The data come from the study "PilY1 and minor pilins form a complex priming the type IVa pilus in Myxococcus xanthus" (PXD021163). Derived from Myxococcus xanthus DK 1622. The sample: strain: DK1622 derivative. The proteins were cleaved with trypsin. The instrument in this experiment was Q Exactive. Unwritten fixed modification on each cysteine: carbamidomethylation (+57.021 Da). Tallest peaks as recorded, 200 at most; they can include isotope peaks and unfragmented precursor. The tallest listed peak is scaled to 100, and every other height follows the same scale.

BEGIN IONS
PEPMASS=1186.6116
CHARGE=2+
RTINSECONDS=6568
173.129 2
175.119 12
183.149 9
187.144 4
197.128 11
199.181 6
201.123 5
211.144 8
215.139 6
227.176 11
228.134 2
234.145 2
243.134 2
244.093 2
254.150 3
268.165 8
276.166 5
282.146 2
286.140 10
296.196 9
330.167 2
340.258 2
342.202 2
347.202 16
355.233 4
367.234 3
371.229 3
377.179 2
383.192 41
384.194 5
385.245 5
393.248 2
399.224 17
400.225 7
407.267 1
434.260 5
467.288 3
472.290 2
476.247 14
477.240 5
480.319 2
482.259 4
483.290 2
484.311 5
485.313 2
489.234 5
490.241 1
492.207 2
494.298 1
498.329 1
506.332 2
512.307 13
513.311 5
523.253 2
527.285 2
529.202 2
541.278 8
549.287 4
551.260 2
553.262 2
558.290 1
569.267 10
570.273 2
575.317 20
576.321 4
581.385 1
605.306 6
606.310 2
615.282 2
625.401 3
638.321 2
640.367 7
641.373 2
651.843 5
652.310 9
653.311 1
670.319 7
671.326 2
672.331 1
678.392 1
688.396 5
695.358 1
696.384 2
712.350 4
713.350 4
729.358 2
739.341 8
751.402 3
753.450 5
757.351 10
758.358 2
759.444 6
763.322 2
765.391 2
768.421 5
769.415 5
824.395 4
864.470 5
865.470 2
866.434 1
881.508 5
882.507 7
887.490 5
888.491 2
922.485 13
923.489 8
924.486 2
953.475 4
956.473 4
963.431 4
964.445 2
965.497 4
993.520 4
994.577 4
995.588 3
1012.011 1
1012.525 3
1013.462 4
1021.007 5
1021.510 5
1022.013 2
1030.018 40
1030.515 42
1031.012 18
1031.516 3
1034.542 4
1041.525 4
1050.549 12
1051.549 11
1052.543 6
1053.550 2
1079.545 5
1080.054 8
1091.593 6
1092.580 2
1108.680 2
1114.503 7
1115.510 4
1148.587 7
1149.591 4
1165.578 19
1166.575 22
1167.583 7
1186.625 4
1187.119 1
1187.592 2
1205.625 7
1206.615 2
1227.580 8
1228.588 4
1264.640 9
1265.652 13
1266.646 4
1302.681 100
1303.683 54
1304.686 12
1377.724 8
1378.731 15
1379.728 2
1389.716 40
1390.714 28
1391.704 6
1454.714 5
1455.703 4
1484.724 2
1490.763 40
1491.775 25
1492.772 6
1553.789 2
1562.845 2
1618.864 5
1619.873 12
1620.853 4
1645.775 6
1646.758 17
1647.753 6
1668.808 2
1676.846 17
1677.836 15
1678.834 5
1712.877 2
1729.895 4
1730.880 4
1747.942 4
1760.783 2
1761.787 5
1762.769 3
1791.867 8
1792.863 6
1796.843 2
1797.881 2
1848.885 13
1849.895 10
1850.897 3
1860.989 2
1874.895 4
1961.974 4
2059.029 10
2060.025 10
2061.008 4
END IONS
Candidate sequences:
1. LTVPLGDWTSPGGGFQAIVEATR, secure, 99%
Modified residues: none; Monoisotopic mass: 2371.2172 Da; Share of listed intensity explained: 56%; Backbone bonds with an ion: 19 of 22; Protein's organism: Myxococcus xanthus; Observed mass: 2371.209 Da; Order taken from the database: L1-T2, G14-F15
Annotation: 173.129 TV-28 internal; 175.119 y1; 183.149 PL-28 internal; 187.144 a2; 197.128 b2-18; 201.123 TV internal; 211.144 PL internal; 215.139 b2; 268.165 PLG internal; 276.166 y2; 286.140 LGD internal; 296.196 b3-18; 342.202 IVE internal; 347.202 y3; 367.234 VPLG internal; 383.192 PLGD internal; 384.194 PLGD internal+i; 393.248 b4-18; 476.247 y4; 506.332 b5-18; 558.290 y5-17; 575.317 y5; 576.321 y5+i; 651.843 y13^2; 670.319 PLGDWT internal; 671.326 PLGDWT internal+i; 672.331 PLGDWT internal+2i; 678.392 b7-18; 688.396 y6; 695.358 y14^2; 696.384 b7; 759.444 y7; 864.470 b8-18; 865.470 b8-18+i; 887.490 y8; 888.491 y8+i; 965.497 b9-18; 1021.007 y20-18^2; 1021.510 y20-18^2+i; 1022.013 y20-18^2+2i; 1030.018 y20^2; 1030.515 y20^2+i; 1031.012 y20^2+2i; 1031.516 y20^2+3i; 1079.545 y21^2; 1080.054 y21^2+i; 1091.593 y10; 1205.625 y12; 1302.681 y13; 1303.683 y13+i; 1304.686 y13+2i; 1389.716 y14; 1390.714 y14+i; 1490.763 y15; 1491.775 y15+i; 1492.772 y15+2i; 1676.846 y16; 1677.836 y16+i; 1678.834 y16+2i; 1791.867 y17; 1792.863 y17+i; 1848.885 y18; 1849.895 y18+i; 1850.897 y18+2i; 1961.974 y19; 2059.029 y20; 2060.025 y20+i